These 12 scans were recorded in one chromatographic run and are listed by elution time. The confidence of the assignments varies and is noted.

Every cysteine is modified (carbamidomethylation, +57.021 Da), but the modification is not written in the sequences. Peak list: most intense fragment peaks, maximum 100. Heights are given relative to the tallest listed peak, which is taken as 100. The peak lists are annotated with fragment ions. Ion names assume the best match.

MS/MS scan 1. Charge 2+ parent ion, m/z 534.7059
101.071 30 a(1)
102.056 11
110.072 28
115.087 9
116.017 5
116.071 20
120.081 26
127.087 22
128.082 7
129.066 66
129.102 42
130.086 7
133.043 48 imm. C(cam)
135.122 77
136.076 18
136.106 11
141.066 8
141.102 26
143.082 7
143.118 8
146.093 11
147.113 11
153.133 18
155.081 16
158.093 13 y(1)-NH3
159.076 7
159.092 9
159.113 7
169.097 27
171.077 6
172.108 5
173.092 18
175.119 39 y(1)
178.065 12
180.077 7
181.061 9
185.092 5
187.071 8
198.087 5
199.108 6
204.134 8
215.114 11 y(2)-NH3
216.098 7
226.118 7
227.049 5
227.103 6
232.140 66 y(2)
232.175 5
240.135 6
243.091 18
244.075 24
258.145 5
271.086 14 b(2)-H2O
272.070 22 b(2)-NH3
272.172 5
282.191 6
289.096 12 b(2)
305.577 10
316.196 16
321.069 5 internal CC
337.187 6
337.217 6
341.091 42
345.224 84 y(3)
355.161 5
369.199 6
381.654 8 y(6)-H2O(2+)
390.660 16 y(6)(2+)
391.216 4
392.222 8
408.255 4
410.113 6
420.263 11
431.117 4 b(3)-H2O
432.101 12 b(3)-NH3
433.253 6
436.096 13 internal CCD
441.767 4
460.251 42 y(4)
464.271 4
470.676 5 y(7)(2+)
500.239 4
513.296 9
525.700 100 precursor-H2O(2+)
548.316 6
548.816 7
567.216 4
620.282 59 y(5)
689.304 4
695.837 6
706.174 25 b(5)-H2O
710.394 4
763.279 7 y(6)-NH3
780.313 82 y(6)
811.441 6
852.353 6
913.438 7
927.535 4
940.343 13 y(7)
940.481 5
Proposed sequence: QCCCDLGR
Assignment confidence: high, 99%
Modifications: only the fixed ones
Intensity explained: 45%

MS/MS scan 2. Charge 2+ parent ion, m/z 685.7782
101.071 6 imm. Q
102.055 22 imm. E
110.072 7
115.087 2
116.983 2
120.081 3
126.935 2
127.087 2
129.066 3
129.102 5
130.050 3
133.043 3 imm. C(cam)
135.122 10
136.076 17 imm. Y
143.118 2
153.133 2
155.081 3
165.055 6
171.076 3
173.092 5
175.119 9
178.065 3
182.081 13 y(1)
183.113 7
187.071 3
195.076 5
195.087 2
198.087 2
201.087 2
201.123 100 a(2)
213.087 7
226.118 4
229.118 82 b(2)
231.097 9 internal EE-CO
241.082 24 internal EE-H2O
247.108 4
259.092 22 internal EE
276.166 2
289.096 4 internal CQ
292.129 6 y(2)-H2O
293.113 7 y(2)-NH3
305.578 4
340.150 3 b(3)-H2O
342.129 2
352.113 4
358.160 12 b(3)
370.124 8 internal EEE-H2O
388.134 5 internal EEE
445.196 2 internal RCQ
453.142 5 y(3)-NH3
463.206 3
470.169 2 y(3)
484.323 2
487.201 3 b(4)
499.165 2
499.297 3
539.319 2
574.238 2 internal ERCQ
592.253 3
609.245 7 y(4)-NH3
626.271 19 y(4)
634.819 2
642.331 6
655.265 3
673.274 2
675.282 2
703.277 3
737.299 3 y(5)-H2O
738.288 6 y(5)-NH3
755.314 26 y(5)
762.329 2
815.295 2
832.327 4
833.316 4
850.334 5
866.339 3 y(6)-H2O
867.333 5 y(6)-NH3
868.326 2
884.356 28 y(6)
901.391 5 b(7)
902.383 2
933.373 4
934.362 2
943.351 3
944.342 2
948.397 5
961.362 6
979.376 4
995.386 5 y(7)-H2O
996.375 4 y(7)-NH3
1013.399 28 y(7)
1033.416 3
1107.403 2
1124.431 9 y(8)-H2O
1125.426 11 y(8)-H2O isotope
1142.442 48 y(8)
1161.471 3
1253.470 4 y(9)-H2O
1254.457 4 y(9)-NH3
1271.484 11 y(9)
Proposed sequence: VEEEEERCQY
Assignment confidence: high, 99%
Modifications: only the fixed ones
Intensity explained: 74%

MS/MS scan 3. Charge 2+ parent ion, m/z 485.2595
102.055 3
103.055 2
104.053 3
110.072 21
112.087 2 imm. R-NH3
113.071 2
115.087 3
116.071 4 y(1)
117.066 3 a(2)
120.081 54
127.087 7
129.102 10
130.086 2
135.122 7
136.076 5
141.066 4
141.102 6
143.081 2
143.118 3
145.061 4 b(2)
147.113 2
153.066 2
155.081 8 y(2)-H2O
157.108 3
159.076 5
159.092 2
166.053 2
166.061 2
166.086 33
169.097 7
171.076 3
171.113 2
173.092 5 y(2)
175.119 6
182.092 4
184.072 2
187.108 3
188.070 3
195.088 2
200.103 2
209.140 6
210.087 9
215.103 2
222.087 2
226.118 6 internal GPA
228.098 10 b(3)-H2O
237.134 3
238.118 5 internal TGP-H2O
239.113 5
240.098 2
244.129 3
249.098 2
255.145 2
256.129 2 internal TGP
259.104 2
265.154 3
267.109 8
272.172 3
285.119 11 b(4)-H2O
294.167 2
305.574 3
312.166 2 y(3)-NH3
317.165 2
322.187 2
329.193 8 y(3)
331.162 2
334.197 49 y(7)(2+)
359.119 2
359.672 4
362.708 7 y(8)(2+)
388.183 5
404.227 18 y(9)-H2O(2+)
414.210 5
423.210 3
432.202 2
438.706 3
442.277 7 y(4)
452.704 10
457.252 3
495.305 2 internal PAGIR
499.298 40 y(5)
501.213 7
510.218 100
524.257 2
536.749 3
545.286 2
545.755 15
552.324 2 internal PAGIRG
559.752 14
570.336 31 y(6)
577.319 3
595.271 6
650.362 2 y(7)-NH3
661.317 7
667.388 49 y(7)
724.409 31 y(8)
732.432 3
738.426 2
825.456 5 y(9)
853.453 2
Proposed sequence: GSTGPAGIRGP
Assignment confidence: high, 99%
Modifications: none
Intensity explained: 39%

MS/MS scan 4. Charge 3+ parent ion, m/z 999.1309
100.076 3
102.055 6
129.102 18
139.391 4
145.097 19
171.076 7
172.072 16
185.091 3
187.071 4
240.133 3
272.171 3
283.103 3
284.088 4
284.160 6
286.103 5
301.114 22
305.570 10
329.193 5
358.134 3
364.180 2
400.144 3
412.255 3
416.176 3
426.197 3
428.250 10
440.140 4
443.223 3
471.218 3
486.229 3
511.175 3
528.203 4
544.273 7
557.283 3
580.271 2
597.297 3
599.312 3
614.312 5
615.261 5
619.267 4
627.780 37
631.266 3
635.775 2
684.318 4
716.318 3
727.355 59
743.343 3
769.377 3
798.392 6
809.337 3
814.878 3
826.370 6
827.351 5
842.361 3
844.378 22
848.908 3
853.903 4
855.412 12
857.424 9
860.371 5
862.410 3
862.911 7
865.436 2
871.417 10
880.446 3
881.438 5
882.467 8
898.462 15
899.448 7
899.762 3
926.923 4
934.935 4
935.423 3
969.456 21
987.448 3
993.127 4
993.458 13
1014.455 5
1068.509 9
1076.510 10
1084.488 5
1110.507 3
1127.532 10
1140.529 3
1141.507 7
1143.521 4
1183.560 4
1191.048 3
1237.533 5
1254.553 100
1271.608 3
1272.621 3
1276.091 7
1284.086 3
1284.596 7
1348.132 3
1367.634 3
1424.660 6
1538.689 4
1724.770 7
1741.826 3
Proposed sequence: unknown

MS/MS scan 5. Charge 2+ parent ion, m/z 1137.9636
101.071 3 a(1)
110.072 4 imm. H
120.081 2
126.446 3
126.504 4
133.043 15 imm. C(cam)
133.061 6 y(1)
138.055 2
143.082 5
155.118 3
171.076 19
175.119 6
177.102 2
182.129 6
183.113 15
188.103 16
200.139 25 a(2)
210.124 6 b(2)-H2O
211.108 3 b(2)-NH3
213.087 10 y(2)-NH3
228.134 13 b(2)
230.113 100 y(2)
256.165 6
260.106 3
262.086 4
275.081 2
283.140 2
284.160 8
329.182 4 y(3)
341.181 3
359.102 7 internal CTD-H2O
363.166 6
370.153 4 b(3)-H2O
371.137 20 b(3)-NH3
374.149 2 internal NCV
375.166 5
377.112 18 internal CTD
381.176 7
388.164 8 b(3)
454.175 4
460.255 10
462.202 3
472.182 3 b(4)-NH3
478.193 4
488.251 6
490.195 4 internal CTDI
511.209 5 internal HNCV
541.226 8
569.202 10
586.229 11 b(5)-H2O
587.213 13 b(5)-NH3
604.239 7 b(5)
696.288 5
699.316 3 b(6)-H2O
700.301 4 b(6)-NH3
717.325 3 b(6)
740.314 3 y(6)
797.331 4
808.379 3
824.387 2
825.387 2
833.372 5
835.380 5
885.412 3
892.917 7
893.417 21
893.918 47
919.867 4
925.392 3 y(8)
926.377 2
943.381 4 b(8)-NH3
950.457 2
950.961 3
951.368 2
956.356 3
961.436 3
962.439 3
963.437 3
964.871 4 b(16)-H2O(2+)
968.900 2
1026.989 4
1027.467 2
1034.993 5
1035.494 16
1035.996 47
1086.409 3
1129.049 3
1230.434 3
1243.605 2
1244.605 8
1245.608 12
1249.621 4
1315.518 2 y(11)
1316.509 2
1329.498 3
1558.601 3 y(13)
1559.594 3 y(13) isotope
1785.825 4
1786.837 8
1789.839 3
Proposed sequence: QVCTDINECETGQHNCVPN
Assignment confidence: high, 99%
Modifications: only the fixed ones
Intensity explained: 43%

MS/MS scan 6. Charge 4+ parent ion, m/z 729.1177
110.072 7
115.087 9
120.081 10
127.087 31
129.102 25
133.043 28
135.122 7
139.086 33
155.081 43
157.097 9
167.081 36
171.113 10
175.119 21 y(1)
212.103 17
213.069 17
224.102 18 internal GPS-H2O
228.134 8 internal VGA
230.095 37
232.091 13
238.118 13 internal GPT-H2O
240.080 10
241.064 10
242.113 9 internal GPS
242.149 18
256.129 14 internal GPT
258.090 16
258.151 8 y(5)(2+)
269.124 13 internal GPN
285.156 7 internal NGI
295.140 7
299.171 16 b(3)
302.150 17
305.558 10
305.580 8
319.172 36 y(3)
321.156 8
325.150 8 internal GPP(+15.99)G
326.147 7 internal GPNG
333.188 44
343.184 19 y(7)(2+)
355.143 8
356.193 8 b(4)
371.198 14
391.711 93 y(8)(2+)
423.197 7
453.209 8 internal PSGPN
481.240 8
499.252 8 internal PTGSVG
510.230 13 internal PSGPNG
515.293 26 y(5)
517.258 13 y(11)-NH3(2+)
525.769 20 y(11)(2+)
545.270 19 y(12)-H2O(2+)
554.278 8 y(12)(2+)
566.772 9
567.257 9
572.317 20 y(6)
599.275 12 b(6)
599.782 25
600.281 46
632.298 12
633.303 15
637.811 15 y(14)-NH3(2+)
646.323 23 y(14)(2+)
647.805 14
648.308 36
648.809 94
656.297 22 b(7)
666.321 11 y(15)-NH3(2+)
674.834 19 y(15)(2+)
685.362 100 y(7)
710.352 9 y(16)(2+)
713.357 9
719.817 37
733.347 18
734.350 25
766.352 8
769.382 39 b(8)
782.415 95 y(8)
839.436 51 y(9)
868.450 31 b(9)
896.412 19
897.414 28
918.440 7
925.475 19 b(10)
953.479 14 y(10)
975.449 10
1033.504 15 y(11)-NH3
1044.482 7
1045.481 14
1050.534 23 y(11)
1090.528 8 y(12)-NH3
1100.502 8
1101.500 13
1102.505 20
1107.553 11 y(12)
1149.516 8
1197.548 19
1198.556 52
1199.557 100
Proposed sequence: GP(+15.99)KGENGIVGPTGSVGAAGPSGPNGPP(+15.99)GPVGSR
Assignment confidence: low, 55%

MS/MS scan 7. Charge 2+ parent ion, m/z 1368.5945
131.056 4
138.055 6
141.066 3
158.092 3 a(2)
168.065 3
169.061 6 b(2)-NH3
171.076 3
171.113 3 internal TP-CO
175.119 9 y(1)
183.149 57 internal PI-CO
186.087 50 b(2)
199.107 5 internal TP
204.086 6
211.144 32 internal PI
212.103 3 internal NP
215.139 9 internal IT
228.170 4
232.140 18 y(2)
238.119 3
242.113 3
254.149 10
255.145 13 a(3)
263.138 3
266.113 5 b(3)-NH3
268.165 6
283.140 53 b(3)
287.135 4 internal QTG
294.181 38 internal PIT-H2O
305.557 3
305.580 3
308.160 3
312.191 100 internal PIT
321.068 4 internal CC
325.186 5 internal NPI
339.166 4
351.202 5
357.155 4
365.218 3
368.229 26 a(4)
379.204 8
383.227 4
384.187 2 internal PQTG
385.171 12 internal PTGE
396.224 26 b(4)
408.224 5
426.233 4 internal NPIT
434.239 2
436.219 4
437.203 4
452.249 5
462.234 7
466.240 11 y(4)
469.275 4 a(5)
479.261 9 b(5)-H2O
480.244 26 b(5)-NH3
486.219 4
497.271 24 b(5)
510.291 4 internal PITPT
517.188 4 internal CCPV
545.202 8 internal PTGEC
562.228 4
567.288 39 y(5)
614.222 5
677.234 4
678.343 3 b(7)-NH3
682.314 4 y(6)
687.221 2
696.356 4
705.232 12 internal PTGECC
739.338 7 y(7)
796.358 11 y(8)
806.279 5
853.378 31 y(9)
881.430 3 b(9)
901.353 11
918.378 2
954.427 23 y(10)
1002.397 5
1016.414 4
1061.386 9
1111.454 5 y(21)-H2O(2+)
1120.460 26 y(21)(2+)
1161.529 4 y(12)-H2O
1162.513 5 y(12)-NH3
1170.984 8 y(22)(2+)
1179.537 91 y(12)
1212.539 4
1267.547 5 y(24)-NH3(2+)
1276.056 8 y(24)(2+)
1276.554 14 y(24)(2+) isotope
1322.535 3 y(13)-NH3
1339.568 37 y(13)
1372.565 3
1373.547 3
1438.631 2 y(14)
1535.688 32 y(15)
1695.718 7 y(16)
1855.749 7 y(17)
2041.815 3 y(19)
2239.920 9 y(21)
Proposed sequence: ANPITPTGECCPVCPQTGGGDTSFGR
Assignment confidence: high, 99%
Modifications: only the fixed ones
Intensity explained: 84%

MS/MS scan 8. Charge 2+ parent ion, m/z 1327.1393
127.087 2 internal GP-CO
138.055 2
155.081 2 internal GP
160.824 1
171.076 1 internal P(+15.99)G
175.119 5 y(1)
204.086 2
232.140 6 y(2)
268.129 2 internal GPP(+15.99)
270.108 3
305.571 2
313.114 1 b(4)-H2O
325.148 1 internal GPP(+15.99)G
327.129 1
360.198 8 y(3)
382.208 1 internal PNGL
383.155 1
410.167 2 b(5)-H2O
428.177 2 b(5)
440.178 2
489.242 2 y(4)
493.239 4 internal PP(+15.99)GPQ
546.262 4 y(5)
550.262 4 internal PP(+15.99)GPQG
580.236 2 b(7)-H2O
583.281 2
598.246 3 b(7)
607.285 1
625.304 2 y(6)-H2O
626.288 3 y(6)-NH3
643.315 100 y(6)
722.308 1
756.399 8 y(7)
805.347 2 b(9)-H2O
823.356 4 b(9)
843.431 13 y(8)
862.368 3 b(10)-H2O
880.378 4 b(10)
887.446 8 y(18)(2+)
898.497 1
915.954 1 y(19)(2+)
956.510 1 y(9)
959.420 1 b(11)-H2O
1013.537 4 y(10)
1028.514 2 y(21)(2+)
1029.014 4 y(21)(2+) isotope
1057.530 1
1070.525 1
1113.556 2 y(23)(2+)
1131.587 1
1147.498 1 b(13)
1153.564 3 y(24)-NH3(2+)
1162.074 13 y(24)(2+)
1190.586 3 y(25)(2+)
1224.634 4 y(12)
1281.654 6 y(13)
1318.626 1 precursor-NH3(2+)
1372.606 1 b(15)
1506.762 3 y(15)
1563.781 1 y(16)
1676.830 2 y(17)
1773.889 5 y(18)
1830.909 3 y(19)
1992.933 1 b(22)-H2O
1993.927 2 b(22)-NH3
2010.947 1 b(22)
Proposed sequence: GDTGPP(+15.99)GPQGPP(+15.99)GPQGPNGLSIPGEQGR
Assignment confidence: medium, 75%

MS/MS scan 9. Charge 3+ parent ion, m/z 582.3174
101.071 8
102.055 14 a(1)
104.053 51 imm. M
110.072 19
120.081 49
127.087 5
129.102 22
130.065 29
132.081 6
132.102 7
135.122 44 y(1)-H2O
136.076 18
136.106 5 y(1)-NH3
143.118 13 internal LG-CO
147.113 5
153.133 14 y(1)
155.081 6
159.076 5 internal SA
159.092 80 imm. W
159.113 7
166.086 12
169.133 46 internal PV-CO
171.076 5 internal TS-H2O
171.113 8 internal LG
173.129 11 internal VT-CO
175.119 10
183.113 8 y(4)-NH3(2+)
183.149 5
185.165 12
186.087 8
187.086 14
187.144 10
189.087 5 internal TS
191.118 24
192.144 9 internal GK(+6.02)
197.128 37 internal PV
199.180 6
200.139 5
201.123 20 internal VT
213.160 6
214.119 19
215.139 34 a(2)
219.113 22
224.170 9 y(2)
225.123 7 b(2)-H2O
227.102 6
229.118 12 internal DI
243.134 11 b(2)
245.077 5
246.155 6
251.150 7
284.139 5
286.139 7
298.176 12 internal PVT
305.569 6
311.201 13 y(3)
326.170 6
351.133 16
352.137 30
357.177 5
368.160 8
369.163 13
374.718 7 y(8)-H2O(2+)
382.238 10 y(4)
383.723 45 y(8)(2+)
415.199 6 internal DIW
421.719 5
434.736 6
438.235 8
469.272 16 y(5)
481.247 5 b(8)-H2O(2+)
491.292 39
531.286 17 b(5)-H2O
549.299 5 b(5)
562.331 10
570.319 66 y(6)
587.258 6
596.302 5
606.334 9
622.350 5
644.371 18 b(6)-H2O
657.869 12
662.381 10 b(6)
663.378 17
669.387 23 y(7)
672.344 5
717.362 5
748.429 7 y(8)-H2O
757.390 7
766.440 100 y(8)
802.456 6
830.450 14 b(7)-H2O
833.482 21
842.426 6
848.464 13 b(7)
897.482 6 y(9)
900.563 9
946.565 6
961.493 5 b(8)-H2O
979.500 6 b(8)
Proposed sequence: ELGK(+6.02)DIWMPVTSASAK(+6.02)
Assignment confidence: high, 99%
Modifications: a heavy SILAC label on K4 and a heavy SILAC label on K16
Intensity explained: 57%

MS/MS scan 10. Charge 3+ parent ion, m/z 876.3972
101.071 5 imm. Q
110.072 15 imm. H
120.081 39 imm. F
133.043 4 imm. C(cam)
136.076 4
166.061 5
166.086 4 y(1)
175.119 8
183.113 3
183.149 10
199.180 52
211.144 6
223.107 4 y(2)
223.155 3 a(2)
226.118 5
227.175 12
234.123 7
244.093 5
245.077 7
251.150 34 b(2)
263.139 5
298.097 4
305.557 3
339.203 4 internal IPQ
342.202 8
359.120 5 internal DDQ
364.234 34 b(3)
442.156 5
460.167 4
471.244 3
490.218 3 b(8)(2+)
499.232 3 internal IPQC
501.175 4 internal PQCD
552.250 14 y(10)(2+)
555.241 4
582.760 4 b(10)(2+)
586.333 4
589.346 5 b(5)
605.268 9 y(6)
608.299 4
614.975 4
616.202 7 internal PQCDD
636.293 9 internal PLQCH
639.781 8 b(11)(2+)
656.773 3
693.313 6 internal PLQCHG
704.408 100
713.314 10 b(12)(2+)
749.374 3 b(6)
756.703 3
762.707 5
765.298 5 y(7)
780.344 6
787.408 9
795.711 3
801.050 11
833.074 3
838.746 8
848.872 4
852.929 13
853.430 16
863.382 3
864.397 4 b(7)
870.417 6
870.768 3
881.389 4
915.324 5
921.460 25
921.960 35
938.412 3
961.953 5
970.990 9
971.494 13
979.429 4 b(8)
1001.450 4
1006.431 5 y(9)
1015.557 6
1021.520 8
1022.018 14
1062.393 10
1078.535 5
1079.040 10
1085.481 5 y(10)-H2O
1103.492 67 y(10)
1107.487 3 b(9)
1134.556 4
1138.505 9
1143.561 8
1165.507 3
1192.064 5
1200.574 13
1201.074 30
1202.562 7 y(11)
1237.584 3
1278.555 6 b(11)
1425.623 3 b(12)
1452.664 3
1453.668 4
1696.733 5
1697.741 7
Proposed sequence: IHIPQCDDQGNFVPLQCHGSTGF
Assignment confidence: high, 99%
Modifications: only the fixed ones
Intensity explained: 36%

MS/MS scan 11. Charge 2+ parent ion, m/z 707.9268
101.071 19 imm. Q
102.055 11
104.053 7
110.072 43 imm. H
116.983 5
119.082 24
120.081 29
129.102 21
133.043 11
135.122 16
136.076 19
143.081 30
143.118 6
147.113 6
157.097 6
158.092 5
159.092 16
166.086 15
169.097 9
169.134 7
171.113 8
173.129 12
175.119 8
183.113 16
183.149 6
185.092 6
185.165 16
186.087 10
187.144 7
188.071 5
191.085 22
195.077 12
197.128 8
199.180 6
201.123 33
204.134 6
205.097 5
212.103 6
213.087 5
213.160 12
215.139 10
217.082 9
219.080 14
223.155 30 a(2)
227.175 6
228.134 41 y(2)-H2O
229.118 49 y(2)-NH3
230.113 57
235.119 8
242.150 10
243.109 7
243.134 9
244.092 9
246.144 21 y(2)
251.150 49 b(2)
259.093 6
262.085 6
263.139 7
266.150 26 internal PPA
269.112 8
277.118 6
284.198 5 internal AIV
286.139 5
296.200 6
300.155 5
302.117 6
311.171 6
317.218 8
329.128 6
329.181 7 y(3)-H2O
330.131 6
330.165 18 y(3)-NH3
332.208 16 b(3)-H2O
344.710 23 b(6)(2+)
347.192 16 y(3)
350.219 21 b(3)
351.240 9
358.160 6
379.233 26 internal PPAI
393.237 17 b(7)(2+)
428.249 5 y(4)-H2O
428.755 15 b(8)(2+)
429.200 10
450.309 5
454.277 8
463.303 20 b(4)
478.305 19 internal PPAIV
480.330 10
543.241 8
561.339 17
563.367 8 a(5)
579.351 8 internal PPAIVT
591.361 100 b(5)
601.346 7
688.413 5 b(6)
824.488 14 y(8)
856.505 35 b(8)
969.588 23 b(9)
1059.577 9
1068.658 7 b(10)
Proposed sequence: HIVLQPPAIVTQV
Assignment confidence: high, 99%
Modifications: none
Intensity explained: 47%

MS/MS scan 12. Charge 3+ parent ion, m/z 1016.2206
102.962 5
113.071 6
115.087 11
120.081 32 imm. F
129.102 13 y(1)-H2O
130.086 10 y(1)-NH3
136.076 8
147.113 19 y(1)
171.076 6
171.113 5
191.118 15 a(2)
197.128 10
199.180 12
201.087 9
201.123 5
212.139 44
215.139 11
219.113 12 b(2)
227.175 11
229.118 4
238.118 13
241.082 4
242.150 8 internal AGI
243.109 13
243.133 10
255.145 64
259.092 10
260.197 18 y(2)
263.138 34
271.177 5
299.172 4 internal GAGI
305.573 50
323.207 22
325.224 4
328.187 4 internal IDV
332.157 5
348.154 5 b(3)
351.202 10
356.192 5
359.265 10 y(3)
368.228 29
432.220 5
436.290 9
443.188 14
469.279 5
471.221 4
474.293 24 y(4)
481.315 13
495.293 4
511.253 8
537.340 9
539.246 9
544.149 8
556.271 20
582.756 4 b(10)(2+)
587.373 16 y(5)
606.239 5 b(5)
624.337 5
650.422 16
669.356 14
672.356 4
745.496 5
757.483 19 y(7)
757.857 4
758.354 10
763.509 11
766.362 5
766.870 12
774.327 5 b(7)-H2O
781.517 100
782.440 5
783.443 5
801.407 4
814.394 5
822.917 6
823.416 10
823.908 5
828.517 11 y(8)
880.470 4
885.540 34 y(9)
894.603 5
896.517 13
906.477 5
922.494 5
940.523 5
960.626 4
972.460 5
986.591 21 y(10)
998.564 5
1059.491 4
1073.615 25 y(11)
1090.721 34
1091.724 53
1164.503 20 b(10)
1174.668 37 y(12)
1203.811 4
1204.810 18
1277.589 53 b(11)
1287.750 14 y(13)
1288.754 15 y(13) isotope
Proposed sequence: AFEEESVEKDIPRLLLTSTGAGIIDVIK with an M+3 precursor
Assignment confidence: fairly high, 90%
Modifications: none
Intensity explained: 33%

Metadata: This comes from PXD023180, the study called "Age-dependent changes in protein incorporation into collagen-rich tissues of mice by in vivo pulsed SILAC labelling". Origin (species): Mus musculus. Sample conditions: treatment: pulsed SILAC heavy lysine diet. Protease used: trypsin. Ions fragmented via HCD.